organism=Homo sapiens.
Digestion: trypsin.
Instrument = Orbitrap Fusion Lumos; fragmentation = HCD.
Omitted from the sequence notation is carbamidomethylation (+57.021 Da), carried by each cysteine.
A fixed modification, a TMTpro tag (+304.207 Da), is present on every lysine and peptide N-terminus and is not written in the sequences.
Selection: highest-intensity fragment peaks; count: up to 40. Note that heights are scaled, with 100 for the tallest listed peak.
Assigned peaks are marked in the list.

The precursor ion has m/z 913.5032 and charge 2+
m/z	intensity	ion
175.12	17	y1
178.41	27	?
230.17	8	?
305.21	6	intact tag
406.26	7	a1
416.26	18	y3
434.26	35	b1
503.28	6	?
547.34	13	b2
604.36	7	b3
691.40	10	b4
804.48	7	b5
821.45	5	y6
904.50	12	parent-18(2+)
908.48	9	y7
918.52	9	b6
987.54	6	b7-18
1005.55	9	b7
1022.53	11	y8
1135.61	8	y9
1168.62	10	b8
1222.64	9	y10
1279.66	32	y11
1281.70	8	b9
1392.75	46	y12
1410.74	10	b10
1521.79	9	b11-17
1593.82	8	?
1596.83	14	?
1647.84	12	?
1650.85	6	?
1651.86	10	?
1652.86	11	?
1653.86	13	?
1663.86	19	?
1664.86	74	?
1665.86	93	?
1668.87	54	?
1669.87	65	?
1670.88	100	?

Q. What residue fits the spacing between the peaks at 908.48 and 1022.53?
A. Here the gap is 114.05, a match for asparagine (N) with its residue mass of 114.04.

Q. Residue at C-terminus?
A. R = arginine.

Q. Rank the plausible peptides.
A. ELGSLNSYLEQLR [99%]

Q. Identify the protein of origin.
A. Tripartite motif-containing protein 72 (TRIM72, Q6ZMU5), residues 208 to 220.